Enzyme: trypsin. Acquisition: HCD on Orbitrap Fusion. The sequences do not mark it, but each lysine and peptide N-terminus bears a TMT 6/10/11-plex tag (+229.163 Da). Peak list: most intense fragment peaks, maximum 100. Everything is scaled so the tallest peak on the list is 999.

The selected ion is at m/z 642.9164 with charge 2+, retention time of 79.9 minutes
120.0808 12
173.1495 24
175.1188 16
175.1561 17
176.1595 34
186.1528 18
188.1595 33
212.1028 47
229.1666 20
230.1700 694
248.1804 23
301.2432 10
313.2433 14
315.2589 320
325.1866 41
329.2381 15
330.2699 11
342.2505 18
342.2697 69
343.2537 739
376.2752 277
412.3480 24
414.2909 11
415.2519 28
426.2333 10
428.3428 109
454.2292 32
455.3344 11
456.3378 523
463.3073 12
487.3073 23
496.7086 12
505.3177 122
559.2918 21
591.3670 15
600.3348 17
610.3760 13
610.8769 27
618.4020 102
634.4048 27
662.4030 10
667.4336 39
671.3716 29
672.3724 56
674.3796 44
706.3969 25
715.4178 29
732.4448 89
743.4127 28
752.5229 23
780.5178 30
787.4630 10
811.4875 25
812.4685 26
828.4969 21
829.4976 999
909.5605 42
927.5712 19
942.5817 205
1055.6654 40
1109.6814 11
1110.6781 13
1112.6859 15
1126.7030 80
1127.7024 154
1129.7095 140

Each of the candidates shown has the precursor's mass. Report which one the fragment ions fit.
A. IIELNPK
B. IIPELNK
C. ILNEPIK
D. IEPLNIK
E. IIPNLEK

E

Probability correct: 0.99
Fragment annotation: 212.1028 PN internal | 230.1700 cleaved tag | 315.2589 a1 | 325.1866 IPN internal | 343.2537 b1 | 376.2752 y1 | 415.2519 y5(2+) | 428.3428 a2 | 454.2292 PNLE internal | 456.3378 b2 | 487.3073 y2-H2O | 505.3177 y2 | 618.4020 y3 | 634.4048 p-NH3(2+) | 667.4336 b4 | 715.4178 y4-NH3 | 732.4448 y4 | 752.5229 a5 | 780.5178 b5 | 811.4875 y5-H2O | 812.4685 y5-NH3 | 829.4976 y5 | 909.5605 b6 | 942.5817 y6